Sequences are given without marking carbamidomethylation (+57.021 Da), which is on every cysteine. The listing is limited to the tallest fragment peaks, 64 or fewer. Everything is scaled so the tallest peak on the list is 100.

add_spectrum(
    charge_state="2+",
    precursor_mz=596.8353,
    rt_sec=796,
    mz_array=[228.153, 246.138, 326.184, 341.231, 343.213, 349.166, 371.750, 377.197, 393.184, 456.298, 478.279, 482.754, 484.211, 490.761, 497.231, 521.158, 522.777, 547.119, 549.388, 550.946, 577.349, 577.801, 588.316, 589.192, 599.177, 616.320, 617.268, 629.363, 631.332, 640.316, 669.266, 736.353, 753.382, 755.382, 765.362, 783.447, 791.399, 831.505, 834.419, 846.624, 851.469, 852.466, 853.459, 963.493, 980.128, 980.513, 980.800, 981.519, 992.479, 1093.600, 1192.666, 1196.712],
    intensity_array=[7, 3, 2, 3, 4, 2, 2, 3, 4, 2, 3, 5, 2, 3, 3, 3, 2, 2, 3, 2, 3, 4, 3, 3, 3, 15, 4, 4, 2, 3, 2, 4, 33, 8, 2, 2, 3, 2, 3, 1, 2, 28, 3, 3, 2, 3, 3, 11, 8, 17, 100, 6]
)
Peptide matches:
1. VLQVHCLPAR, 99%
Modified residues: only the fixed ones | Chemical formula: C52H89N17O13S | Calculated mass: 1191.6546 Da | Mass error: +1.2 ppm | Intensity explained: 65% | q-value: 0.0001 | Precursor neutral mass: 1191.656 Da
Fragment assignments:
326.184 y3-NH3+
343.213 y3+
377.197 y6++
456.298 y4+
478.279 LQVH internal
490.761 y8++
577.349 b5+
588.316 prec-NH3++
616.320 y5+
736.353 y6-NH3+
753.382 y6+
852.466 y7+
963.493 y8-NH3+
980.513 y8+
1093.600 y9+
1192.666 prec+

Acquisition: The sample under study is from Phytophthora nicotianae. Conditions of this sample: material: zoospore flagella membrane fraction; time: zoospore stage; medium: V8 liquid medium, then 2% water agar for 7 days, zoospores released in water; extract: membrane-enriched (Mem-PER), SDS-PAGE gel band in-gel tryptic digest. Proteins were subjected to digestion with trypsin. Data were collected on timsTOF Pro.